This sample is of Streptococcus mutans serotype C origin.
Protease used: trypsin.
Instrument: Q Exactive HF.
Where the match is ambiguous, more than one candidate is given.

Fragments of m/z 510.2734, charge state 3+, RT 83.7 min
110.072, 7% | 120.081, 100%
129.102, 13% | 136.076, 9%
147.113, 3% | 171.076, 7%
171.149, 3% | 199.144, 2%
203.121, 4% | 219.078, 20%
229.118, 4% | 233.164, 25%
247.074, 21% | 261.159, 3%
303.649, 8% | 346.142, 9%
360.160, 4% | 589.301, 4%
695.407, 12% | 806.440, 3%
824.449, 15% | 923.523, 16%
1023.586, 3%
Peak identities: 147.11 (y1+), 695.41 (y6+), 824.45 (y7+), 923.52 (y8+), 261.16 (b2+), 129.10 (y1-H2O+), 806.44 (y7-H2O+), 233.16 (a2+), 171.15 (int VV-CO), 199.14 (int VV), 219.08 (int DM-CO), 229.12 (int LD), 247.07 (int DM), 346.14 (int DMV), 360.16 (int LDM), 120.08 (imm F)
Leading candidate: FLDMVVETFKTAK
Conf.: very likely, 90%
Mods: none | Elemental formula: C71H113N15O20S | Theoretical neutral mass: 1527.8007 Da | Matched intensity: 86% | Bonds covered: 5 of 12 | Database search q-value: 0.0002 | Organism: Streptococcus mutans | Measured neutral mass: 1527.798 Da | Order not shown by the fragments: F1-L2, D3-V5, T8-A12